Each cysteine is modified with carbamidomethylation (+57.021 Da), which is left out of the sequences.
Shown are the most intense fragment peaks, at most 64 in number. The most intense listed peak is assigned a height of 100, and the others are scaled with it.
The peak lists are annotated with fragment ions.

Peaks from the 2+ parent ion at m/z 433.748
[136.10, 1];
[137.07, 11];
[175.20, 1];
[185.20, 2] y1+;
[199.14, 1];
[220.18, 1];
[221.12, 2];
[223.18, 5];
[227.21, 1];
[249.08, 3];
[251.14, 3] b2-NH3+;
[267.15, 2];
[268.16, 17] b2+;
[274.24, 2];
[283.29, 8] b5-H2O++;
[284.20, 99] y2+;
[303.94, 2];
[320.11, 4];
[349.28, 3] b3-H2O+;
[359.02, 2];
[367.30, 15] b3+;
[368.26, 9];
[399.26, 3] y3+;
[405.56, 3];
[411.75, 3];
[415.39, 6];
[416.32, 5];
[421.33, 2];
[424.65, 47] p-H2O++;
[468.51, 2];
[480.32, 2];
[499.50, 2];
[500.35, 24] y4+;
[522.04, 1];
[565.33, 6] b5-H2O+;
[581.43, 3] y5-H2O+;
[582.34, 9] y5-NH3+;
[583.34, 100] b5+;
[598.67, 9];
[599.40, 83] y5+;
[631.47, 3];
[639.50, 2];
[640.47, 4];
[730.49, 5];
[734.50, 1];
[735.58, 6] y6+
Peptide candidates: {"MK[+8.0142]VTDVR[+10.0083]": "99%"}
Mods: a heavy SILAC label on K2 and a heavy SILAC label on R7
Formula: C23[13C]12H65N5[15N]6O11S
Monoisotopic mass: 865.4810 Da
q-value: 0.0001
Source protein: Putative septation protein SpoVG (spoVG, A6QEF1)
Stretches of unproven order: none

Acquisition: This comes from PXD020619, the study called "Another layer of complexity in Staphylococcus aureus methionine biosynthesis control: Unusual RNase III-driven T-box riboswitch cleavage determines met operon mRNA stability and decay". The sample was taken from Staphylococcus aureus subsp. aureus str. Newman. Digested with trypsin. Expect fragment mass errors of up to 0.5 m/z.